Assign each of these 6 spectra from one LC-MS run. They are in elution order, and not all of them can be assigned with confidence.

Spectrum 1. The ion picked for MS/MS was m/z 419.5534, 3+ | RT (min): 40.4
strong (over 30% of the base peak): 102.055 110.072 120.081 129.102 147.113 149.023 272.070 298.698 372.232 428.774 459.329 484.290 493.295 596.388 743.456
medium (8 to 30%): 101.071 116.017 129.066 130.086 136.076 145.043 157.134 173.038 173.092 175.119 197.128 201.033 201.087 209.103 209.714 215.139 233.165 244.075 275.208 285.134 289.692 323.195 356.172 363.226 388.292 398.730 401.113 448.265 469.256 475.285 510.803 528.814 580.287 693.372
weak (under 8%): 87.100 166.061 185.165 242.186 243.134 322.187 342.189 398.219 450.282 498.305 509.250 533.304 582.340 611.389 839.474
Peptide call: C[Pyro-carbamidomethyl]GAEIFHALKK
Certainty: fair, 75%
Alternatives: something unlisted (speculative, 25%)
Interpreted peaks: 101.071 [internal-GA-CO], 102.055 [imm. E], 110.072 [imm. H], 116.017 [a1], 120.081 [imm. F], 129.066 [internal-GA], 129.102 [y1-H2O], 130.086 [y1-NH3], 147.113 [y1], 173.038 [a2], 173.092 [internal-AE-CO], 201.033 [b2], 201.087 [internal-AE], 209.103 [internal-HA], 215.139 [internal-EI-CO], 242.186 [internal-LK], 243.134 [internal-EI], 244.075 [a3], 272.070 [b3], 275.208 [y2], 285.134 [internal-FH], 298.698 [y5²⁺], 322.187 [internal-HAL], 356.172 [internal-FHA], 372.232 [y6²⁺], 388.292 [y3], 398.219 [internal-IFH], 401.113 [b4], 428.774 [y7²⁺], 450.282 [internal-HALK], 459.329 [y4], 469.256 [internal-IFHA], 484.290 [y8-H2O²⁺], 493.295 [y8²⁺], 528.814 [y9²⁺], 596.388 [y5], 743.456 [y6]

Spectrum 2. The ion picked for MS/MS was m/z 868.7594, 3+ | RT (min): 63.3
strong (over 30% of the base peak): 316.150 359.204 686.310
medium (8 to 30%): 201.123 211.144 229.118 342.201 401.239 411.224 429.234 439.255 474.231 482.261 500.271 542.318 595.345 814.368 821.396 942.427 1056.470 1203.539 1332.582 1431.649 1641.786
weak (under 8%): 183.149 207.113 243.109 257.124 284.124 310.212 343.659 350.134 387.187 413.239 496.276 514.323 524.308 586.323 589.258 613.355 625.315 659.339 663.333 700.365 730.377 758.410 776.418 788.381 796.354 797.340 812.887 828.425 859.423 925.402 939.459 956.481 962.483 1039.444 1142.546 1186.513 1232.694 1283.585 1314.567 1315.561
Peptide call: SIDILAYGEPLVEFNQQPDDPSR picked at isotope +1
Certainty: firm, 99%
Explained intensity: 89% | Cleavages seen: 17 of 22
Interpreted peaks: 183.149 [internal-PL-CO], 201.123 [b2], 211.144 [internal-PL], 229.118 [internal-ID], 243.109 [internal-NQ], 257.124 [internal-QQ], 284.124 [internal-GEP], 310.212 [internal-PLV], 316.150 [b3], 342.201 [internal-IDI], 343.659 [y6²⁺], 350.134 [internal-YGE], 359.204 [y3], 401.239 [a4], 411.224 [b4-H2O], 413.239 [internal-DILA], 429.234 [b4], 439.255 [internal-EPLV], 474.231 [y4], 514.323 [a5], 524.308 [b5-H2O], 542.318 [b5], 586.323 [internal-PLVEF], 589.258 [y5], 595.345 [b6-H2O], 613.355 [b6], 686.310 [y6], 700.365 [internal-PLVEFN], 758.410 [b7-H2O], 776.418 [b7], 796.354 [y7-H2O], 797.340 [y7-NH3], 812.887 [y14-NH3²⁺], 814.368 [y7], 821.396 [y14²⁺], 925.402 [y8-NH3], 942.427 [y8], 962.483 [b9], 1039.444 [y9-NH3], 1056.470 [y9], 1186.513 [y10-NH3], 1203.539 [y10], 1314.567 [y11-H2O], 1315.561 [y11-NH3], 1332.582 [y11], 1431.649 [y12], 1641.786 [y14]

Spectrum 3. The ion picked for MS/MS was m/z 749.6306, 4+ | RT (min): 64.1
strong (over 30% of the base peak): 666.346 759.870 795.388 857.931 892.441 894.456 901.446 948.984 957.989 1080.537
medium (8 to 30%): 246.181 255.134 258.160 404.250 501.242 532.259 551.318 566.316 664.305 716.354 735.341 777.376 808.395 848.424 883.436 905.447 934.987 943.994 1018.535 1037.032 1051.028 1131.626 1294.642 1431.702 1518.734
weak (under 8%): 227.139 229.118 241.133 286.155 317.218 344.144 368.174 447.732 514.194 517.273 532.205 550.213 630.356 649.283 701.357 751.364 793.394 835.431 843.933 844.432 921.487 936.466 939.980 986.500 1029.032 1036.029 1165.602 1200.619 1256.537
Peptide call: RSEQYALGLFEHSPVSLWVEDFSAVK picked at isotope +1
Certainty: firm, 99%
Explained intensity: 78% | Cleavages seen: 21 of 25
Interpreted peaks: 229.118 [internal-VE], 246.181 [y2], 258.160 [internal-WV-CO], 286.155 [internal-WV], 317.218 [y3], 344.144 [internal-VED], 368.174 [b6²⁺], 404.250 [y4], 447.732 [y8²⁺], 501.242 [b4], 532.259 [y9-NH3²⁺], 551.318 [y5], 664.305 [b5], 666.346 [y6], 716.354 [b12²⁺], 735.341 [b6], 759.870 [b13²⁺], 777.376 [y7-H2O], 795.388 [y7], 808.395 [b14²⁺], 848.424 [b7], 857.931 [b15²⁺], 892.441 [b16-H2O²⁺], 894.456 [y8], 901.446 [b16²⁺], 905.447 [b8], 948.984 [b17-H2O²⁺], 957.989 [b17²⁺], 1018.535 [b9], 1051.028 [b18²⁺], 1080.537 [y9], 1165.602 [b10], 1294.642 [b11], 1431.702 [b12], 1518.734 [b13]

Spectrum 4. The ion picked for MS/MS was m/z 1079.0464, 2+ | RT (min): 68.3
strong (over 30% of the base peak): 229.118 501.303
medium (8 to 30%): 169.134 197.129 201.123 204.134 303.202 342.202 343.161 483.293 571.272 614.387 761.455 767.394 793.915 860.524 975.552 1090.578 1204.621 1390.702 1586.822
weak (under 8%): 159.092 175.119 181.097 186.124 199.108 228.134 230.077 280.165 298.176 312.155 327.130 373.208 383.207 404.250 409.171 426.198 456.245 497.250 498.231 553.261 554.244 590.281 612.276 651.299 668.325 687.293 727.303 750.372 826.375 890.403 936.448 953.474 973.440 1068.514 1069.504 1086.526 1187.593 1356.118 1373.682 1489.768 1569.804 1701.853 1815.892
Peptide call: DLINDPVWNN[Deamidated]DVFLPTVGK
Certainty: good, 95%
Explained intensity: 94% | Cleavages seen: 16 of 18
Interpreted peaks: 159.092 [imm. W], 169.134 [internal-PV-CO], 181.097 [internal-PT-H2O], 186.124 [y2-H2O], 197.129 [internal-PV], 199.108 [internal-PT], 201.123 [a2], 204.134 [y2], 228.134 [internal-IN], 229.118 [b2], 230.077 [internal-ND], 280.165 [internal-PTV-H2O], 298.176 [internal-PTV], 303.202 [y3], 312.155 [internal-DPV], 327.130 [internal-NDP], 342.202 [b3], 343.161 [internal-IND], 383.207 [internal-PVW], 404.250 [y4], 426.198 [internal-NDPV], 456.245 [b4], 483.293 [y5-H2O], 497.250 [internal-PVWN], 498.231 [internal-DPVW], 501.303 [y5], 553.261 [b5-H2O], 554.244 [b5-NH3], 571.272 [b5], 612.276 [internal-PVWNN[Deamidated]], 614.387 [y6], 651.299 [b6-NH3], 668.325 [b6], 727.303 [internal-PVWNN[Deamidated]D], 750.372 [b7-NH3], 761.455 [y7], 767.394 [b7], 793.915 [y14²⁺], 860.524 [y8], 936.448 [b8-NH3], 953.474 [b8], 975.552 [y9], 1090.578 [y10], 1187.593 [y11-NH3], 1204.621 [y11], 1373.682 [y12-NH3], 1390.702 [y12], 1489.768 [y13], 1569.804 [y14-NH3], 1586.822 [y14], 1701.853 [y15], 1815.892 [y16]

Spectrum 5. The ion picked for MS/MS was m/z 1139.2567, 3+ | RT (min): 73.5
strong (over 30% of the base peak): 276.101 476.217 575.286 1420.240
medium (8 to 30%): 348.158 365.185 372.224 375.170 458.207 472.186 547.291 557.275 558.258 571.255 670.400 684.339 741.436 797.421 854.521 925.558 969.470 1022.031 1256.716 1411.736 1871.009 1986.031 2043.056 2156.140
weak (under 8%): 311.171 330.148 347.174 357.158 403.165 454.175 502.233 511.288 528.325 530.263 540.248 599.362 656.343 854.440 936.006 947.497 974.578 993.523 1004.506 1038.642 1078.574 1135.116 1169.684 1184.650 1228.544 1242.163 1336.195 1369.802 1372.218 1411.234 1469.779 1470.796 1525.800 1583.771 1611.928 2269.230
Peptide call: TVM[Oxidation]QVPAGMDVLLGN[Deamidated]GSDEIISMLALAAARPGAK picked at isotope +2
Certainty: good, 90%
Explained intensity: 82% | Cleavages seen: 23 of 33
Interpreted peaks: 276.101 [internal-M[Oxidation]Q], 330.148 [b3-H2O], 348.158 [b3], 357.158 [internal-PAGM], 372.224 [y4], 375.170 [internal-VM[Oxidation]Q], 403.165 [internal-GMDV], 458.207 [b4-H2O], 472.186 [internal-PAGMD], 476.217 [b4], 511.288 [b5-CH4SO], 528.325 [y5], 547.291 [a5], 557.275 [b5-H2O], 558.258 [b5-NH3], 571.255 [internal-PAGMDV], 575.286 [b5], 599.362 [y6], 670.400 [y7], 741.436 [y8], 854.521 [y9], 925.558 [y10], 936.006 [y19²⁺], 993.523 [y20²⁺], 1022.031 [y21²⁺], 1038.642 [y11], 1078.574 [y22²⁺], 1135.116 [y23²⁺], 1169.684 [y12], 1184.650 [y24²⁺], 1242.163 [y25²⁺], 1256.716 [y13], 1336.195 [y27²⁺], 1369.802 [y14], 1411.234 [y29-H2O²⁺], 1411.736 [y29-NH3²⁺], 1420.240 [y29²⁺], 1469.779 [y30²⁺], 1611.928 [y16], 1871.009 [y19], 1986.031 [y20], 2043.056 [y21], 2156.140 [y22], 2269.230 [y23]

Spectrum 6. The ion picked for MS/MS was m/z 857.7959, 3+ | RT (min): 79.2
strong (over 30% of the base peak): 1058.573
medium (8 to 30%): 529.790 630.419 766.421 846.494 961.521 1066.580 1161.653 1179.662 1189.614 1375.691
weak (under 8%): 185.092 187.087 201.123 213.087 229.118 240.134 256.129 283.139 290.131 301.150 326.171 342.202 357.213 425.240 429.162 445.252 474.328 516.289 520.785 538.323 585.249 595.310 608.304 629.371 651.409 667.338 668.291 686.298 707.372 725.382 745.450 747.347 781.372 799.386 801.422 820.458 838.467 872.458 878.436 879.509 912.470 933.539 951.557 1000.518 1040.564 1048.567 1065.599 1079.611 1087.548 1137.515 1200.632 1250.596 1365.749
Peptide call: AAGTPDLVLLDIW[Oxidation]MPDTDGVTLLK picked at isotope +1
Certainty: tentative, 60%
Alternatives: AAGTPDLVLLDIWM[Oxidation]PDTDGVTLLK picked at isotope +1 (speculative, 30%)
Interpreted peaks (top candidate): 185.092 [internal-PD-CO], 201.123 [internal-VT], 213.087 [internal-PD], 229.118 [internal-DL], 256.129 [internal-GTP], 283.139 [b4-H2O], 301.150 [b4], 326.171 [internal-PDL], 342.202 [internal-LLD], 425.240 [internal-PDLV], 429.162 [internal-PDTD], 474.328 [y4], 520.785 [y10-H2O²⁺], 529.790 [y10²⁺], 538.323 [internal-PDLVL], 585.249 [internal-PDTDGV], 595.310 [y11²⁺], 608.304 [b7-H2O], 630.419 [y6], 651.409 [internal-PDLVLL], 707.372 [b8-H2O], 725.382 [b8], 745.450 [y7], 820.458 [b9-H2O], 838.467 [b9], 846.494 [y8], 933.539 [b10-H2O], 951.557 [b10], 961.521 [y9], 1040.564 [y10-H2O], 1048.567 [b11-H2O], 1058.573 [y10], 1066.580 [b11], 1161.653 [b12-H2O], 1179.662 [b12], 1189.614 [y11]

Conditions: The origin of the sample is Cupriavidus necator H16. Recorded for this sample: strain: H16 (DSM 428); genome: GCA_000009285.2; material: whole cells; setting: chemostat steady state; medium: minimal medium, ammonium limitation (fructose carbon source); dilution rate: 0.20 per hour. Peptides were generated by digestion with trypsin. Instrument used: Q Exactive HF. Fragmentation used: HCD.